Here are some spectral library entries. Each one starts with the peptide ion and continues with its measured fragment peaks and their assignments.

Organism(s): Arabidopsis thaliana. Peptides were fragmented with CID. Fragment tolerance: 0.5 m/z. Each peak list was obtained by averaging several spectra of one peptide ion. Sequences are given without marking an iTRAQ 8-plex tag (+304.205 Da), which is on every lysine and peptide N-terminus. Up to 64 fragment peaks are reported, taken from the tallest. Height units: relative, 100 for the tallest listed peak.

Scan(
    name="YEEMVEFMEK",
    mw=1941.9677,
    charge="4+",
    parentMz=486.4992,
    ms2=[(201.1,5),(219.2,8),(226.0,12),(261.1,10),(279.2,6),(281.6,12),(290.7,9),(298.9,7),(305.1,6),(324.0,6),(338.3,7),(347.3,7),(356.4,32,"y3++"),(360.1,6),(363.1,22),(363.9,5),(390.1,5),(406.7,23),(412.7,6),(420.9,7),(429.6,94,"b4++ or y4++"),(430.4,35),(436.8,6),(437.7,7),(449.2,11),(451.3,86,"y1"),(452.4,11,"y1 isotope"),(455.2,13),(465.1,8),(468.2,26,"b1"),(469.3,5,"b1 isotope"),(476.5,6),(477.6,13),(478.7,15,"b5++"),(479.6,14),(494.3,14,"y5++"),(498.9,5),(502.5,6),(534.7,8),(543.6,100,"b6++ or y6++"),(544.5,15),(562.3,8,"y2-H2O"),(579.4,5,"b2-H2O"),(580.4,37,"y2"),(581.4,14,"y2 isotope"),(597.5,10,"b2"),(609.3,21,"y7++"),(616.9,39,"b7++"),(618.0,12),(636.5,5),(652.4,6),(663.6,16),(674.0,11,"y8++"),(674.7,5),(682.4,19,"b8++"),(711.3,5,"y3"),(726.5,44,"b3"),(727.5,12,"b3 isotope"),(738.7,13,"y9++"),(857.5,72,"b4"),(858.5,18,"y4"),(956.6,8,"b5"),(1085.6,19,"b6"),(1086.6,11)]
)
Estimated probability: 0.99

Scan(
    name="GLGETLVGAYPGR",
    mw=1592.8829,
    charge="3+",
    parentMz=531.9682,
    ms2=[(215.2,6,"y2-NH3"),(288.2,7),(301.2,8),(319.2,9),(329.2,24,"y3"),(360.3,14,"y7++"),(401.3,10),(408.2,11),(417.4,6),(418.4,19),(419.4,6),(429.2,22),(429.9,8),(438.2,27),(440.2,9),(445.0,6),(451.2,9),(457.9,6),(475.6,8),(478.9,8,"b7-H2O++"),(486.7,5),(487.9,100,"b7++"),(488.9,7),(492.2,45,"y4"),(493.3,9,"y4 isotope"),(501.0,5),(504.4,5,"a3"),(507.3,12,"b8-H2O++"),(508.3,8),(509.0,6),(510.0,10),(512.4,12),(513.3,10),(514.3,9),(515.6,8),(516.4,65,"b8++"),(518.6,6),(519.5,18),(520.4,8),(521.7,17),(522.5,17),(524.6,17),(552.0,69,"b9++"),(557.8,5),(563.5,18,"y5"),(564.5,6,"y5 isotope"),(575.5,5),(605.6,6),(620.3,91,"y6"),(621.4,14,"y6 isotope"),(633.3,31,"b10++"),(634.0,6),(644.1,8),(645.3,7),(668.7,5),(696.7,6),(719.4,19,"y7"),(743.6,21),(744.5,8),(762.5,5,"b5"),(875.5,24,"b6"),(876.6,8,"b6 isotope"),(906.6,20),(907.6,9)]
)
Estimated probability: 0.99

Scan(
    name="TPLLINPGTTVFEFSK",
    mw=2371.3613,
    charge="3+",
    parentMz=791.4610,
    ms2=[(388.4,4),(406.3,13,"b1"),(419.2,5),(451.3,32,"y1"),(490.3,7),(502.5,7),(538.5,21,"y2"),(616.3,5,"b3"),(639.1,35),(648.0,19,"b10-H2O++"),(685.6,23,"y3"),(687.6,4),(692.2,4),(697.4,100,"b11-H2O++"),(698.5,6),(700.0,6,"y10-H2O++"),(706.3,12,"b11++"),(709.0,11,"y10++"),(729.6,8,"b4"),(730.9,5),(741.1,6),(750.1,4),(766.1,6,"y11++"),(768.4,4),(771.3,5),(774.8,5),(775.6,6),(778.4,9),(779.6,38,"b12++"),(782.4,6),(814.6,16,"y4"),(841.9,8),(842.8,24,"b5"),(844.6,19,"b13++"),(847.6,6),(853.6,5),(906.1,5),(908.9,9),(918.3,13,"b14++"),(920.5,5),(925.2,8),(943.4,5),(956.7,14,"b6"),(957.8,5,"b6 isotope"),(961.5,59,"y5 or b15++"),(962.4,14),(984.2,6,"y15++"),(1034.9,64),(1035.7,4),(1066.6,5),(1067.4,6),(1068.5,8),(1069.4,5),(1075.7,10),(1076.4,9),(1077.5,20),(1078.3,7),(1080.7,4),(1091.8,6),(1198.8,6),(1282.7,5),(1412.1,5,"b11"),(1747.5,5),(1748.8,4)]
)
Estimated probability: 0.99